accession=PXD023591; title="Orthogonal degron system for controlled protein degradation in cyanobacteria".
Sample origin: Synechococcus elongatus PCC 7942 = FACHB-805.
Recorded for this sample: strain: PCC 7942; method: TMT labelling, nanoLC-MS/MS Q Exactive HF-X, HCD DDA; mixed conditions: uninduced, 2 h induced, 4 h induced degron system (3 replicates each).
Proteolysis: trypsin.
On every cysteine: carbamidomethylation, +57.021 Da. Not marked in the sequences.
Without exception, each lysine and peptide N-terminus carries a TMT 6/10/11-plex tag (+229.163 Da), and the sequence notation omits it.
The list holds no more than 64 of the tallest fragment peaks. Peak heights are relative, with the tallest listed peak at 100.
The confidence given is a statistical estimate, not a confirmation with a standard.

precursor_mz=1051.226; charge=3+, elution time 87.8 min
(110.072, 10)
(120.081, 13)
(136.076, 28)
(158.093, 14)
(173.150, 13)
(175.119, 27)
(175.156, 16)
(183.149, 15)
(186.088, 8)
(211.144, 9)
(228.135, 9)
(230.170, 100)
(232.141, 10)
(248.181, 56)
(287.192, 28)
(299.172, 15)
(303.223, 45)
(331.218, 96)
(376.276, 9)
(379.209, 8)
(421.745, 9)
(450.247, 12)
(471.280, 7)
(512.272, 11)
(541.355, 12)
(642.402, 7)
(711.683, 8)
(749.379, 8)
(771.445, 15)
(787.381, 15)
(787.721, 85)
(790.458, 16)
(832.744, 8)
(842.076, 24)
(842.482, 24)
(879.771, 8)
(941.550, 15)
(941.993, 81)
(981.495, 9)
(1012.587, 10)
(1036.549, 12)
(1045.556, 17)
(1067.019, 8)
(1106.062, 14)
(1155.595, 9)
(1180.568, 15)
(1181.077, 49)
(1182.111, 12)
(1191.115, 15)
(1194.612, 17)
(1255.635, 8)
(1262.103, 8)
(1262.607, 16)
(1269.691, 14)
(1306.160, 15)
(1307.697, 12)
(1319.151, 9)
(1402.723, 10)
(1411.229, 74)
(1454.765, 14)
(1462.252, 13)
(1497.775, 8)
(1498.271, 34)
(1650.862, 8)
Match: TPLTEAVAAADSQGRFLSSTELQVAFGR [firm, 99%]
Modified residues: only the fixed ones
Cleavages seen: 16 of 27
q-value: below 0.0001
Taxon: Synechococcus elongatus
Measured neutral mass: 3150.656 Da
Peak assignments:
230.170,intact tag
331.218,b1
941.993,y17²⁺
1411.229,y27²⁺
303.223,a1
175.119,y1
842.482,b6
1045.556,parent-NH3³⁺
1194.612,y11
790.458,y7
771.445,b5
1191.115,y23²⁺
941.550,b7
1306.160,y25²⁺
183.149,internal-PL-CO
299.172,internal-QVA
1106.062,y21²⁺
1454.765,y13
1269.691,b11
158.093,y1-NH3
120.081,F immonium
450.247,y4
541.355,b3
1307.697,y12
1182.111,y23-H2O²⁺
512.272,internal-PLTEA
1012.587,b8
1402.723,y27-NH3²⁺
232.141,y2
228.135,internal-QV
211.144,internal-PL
1155.595,y22²⁺
379.209,y3
186.088,internal-QG
1650.862,y15-NH3
1255.635,y24²⁺
642.402,b4